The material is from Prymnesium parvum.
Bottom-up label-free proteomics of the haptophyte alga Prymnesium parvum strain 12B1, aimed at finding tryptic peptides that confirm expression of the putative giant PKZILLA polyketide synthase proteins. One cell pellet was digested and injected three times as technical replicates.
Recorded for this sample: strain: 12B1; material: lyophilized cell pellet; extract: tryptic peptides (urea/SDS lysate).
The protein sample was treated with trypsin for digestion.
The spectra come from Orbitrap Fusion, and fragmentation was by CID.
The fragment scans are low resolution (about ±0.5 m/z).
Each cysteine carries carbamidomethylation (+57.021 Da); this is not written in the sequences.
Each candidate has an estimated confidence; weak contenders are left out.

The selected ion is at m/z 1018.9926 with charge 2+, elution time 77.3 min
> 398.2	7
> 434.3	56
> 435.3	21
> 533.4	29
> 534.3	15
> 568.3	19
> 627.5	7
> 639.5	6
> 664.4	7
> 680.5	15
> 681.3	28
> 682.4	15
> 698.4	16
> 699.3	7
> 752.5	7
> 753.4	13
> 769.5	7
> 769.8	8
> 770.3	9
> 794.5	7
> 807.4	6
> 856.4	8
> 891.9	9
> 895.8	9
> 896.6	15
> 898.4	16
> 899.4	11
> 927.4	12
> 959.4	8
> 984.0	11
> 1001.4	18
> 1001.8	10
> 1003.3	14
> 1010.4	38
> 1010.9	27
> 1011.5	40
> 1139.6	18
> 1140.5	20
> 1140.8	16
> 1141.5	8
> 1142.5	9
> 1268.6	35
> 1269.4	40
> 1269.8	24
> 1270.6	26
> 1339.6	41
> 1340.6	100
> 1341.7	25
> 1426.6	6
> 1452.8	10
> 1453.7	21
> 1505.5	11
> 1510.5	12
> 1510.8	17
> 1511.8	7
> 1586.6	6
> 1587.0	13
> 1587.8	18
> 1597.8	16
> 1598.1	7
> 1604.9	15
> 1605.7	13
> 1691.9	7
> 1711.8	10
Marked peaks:
| m/z | ion |
|---|---|
| 434.3 | y4 |
| 533.4 | y5 +V |
| 794.5 | y7 +NF |
| 1139.6 | y10 +EDT |
| 1268.6 | y11 +E |
| 1339.6 | y12 +A |
| 1452.8 | y13 +L |
| 698.4 | b8 |
| 769.5 | b9 +A |
| 898.4 | b10 +E |
| 1142.5 | b12 +ED |
| 568.3 | b7-NH3 |
| 681.3 | b8-NH3 |
| 752.5 | b9-NH3 |
| 1340.6 | b14-NH3 |
| 1586.6 | b16-NH3 |
| 680.5 | y6 or b8-H2O |
| 435.3 | y4 13C |
| 682.4 | b8-NH3 13C |
| 699.3 | b8 13C |
| 899.4 | b10 13C |
| 1341.7 | b14-NH3 13C |
Sequence: IAAANSGLAEEDTNFVSTAR
How sure: 99%
Formula: C85H137N25O33
Calculated monoisotopic mass: 2035.9811 Da
Error: -5.1 ppm
Bond coverage: 8 of 19
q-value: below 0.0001
From protein: Major facilitator superfamily (MFS) profile domain-containing protein (AB1Y20_001173, A0AB34KAH5)
Location: 284-303
Taxon: Prymnesium parvum
Precursor neutral mass: 2035.971 Da